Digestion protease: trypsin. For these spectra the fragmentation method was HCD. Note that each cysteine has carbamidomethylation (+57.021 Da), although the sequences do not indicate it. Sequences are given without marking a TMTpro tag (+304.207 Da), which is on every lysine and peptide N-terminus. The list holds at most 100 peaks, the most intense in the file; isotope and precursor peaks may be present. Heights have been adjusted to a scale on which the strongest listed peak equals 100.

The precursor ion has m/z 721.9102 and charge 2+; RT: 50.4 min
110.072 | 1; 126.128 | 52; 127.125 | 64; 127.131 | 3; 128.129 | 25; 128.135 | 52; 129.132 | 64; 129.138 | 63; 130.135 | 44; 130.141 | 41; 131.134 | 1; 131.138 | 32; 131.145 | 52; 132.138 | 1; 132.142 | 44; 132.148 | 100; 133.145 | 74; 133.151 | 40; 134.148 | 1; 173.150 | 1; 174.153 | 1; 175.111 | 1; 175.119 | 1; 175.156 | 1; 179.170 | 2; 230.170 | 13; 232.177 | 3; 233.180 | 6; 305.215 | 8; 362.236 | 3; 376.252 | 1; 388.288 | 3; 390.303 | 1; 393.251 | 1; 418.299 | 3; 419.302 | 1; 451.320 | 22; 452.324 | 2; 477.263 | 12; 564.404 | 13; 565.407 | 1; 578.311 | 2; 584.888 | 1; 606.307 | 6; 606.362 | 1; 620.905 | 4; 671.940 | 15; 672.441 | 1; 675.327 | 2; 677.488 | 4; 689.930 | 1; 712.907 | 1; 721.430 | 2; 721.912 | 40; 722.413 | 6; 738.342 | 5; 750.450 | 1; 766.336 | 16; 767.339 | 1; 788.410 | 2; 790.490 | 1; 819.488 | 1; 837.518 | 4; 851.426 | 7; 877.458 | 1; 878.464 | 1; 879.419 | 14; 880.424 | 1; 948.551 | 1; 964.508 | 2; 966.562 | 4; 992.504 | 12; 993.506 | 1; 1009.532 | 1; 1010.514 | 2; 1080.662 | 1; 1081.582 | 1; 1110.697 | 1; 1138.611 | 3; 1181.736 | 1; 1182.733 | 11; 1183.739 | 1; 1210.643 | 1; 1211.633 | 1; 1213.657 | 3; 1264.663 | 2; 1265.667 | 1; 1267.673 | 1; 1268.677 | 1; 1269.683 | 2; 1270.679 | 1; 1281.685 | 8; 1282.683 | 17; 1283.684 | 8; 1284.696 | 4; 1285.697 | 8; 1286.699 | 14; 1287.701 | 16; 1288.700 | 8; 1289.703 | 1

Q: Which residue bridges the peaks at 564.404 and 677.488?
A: Delta = 113.084; match: leucine or isoleucine (L/I) (residue mass 113.084).

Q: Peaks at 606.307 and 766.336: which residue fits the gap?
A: The separation is 160.029, consistent with cysteine (C) with carbamidomethylation at residue mass 160.031.

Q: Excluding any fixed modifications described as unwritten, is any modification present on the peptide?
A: The answer is no.

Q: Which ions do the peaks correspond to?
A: reporter (126.128), reporter (127.125), reporter (127.131), reporter (128.129), reporter (128.135), reporter (129.132), reporter (129.138), reporter (130.135), reporter (130.141), reporter (131.134), reporter (131.138), reporter (131.145), reporter (132.138), reporter (132.142), reporter (132.148), reporter (133.145), reporter (133.151), reporter (134.148), intact tag (305.215), b1 (362.236), y1 (451.320), y1 M+1 (452.324), b2 (477.263), y2 (564.404), y2 M+1 (565.407), a3 (578.311), b3 (606.307), y3 (677.488), parent-H2O^2 (712.907), parent^2 (721.912), parent^2 M+1 (722.413), a4 (738.342), b4 (766.336), b4 M+1 (767.339), y4 (837.518), a5 (851.426), b5 (879.419), b5 M+1 (880.424), y5-H2O (948.551), a6 (964.508), y5 (966.562), b6 (992.504), b6 M+1 (993.506), y6 (1081.582)

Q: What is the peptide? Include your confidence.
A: GDECILK
Probability: 99%

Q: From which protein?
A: Desmoplakin (DSP, P15924, Homo sapiens), residues 479 to 485.

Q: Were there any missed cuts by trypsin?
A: Zero.

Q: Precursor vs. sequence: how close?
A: -2.6 ppm, based on a calculated m/z of 721.9121.